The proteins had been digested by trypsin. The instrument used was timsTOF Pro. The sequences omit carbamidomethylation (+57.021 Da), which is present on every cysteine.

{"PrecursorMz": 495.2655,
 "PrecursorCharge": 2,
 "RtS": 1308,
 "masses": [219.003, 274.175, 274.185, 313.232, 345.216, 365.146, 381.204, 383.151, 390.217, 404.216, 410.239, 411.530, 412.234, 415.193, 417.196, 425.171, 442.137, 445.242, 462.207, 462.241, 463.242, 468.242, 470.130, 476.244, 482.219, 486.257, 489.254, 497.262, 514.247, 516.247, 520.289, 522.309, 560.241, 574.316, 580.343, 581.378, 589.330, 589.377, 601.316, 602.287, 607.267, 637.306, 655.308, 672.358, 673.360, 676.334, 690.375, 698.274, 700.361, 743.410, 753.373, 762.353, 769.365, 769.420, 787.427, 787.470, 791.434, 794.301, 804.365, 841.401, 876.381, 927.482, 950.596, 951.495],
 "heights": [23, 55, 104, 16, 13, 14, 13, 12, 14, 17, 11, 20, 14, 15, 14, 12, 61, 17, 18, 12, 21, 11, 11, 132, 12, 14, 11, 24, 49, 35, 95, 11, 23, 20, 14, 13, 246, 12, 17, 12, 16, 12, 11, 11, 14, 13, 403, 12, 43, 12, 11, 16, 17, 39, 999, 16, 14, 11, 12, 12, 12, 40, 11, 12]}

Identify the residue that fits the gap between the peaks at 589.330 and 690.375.
Measured gap 101.045 versus residue mass 101.048: a match to threonine (T).

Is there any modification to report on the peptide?
None to report.

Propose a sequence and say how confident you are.
TTPTISDVR
ID confidence: 99%

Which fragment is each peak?
y2 (274.185); int TISD (417.196); y4 (476.244); prec-H2O^2+ (486.257); int PTISD (514.247); y5 (589.330); b6 (601.316); y6-H2O (672.358); y6 (690.375); y7-H2O (769.420); y7 (787.427)

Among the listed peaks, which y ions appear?
y2, y4, y5, y6 and y7.

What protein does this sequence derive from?
TonB-dependent outer membrane receptor ChvT (chvT, A0A0H3CCA6), residues 465 to 473.

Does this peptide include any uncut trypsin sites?
Zero missed sites.